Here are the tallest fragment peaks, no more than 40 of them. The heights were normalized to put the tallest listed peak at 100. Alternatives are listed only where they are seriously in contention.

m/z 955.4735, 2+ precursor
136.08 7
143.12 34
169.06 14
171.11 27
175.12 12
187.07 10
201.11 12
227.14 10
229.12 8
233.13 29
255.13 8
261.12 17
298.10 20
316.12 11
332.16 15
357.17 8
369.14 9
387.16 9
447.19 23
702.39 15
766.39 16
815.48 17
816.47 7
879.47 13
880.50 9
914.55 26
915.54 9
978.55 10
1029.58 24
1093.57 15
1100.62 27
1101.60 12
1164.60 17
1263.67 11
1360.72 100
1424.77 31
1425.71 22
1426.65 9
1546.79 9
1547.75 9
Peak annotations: Imm-Y (136.08); a2 (143.12); b2 (171.11); y1 (175.12); int. EGE-H2O (298.10); int. EGE (316.12); int. PYA (332.16); b4 (357.17); int. GEPY (447.19); y6-CH4SO (702.39); y6 (766.39); y7-CH4SO (815.48); y7 (879.47); y8 (978.55); y9 (1093.57); y10 (1164.60); y11-CH4SO (1263.67); y12-CH4SO (1360.72); y14-CH4SO (1546.79)
Sequence: AVEGEPYADVLSMM[Oxidation]LLR (uncertain); else AVEGEPYADVLSM[Oxidation]MLLR (uncertain)

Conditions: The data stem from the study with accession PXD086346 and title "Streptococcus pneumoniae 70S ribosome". The sample was sourced from Streptococcus pneumoniae TIGR4. Sample details: strain: TIGR4; material: purified 70S ribosome; genotype: wild type; extract: in-gel trypsin digest, three gel slices. Enzyme used for proteolysis: trypsin. The experiment used Q Exactive HF as its mass spectrometer.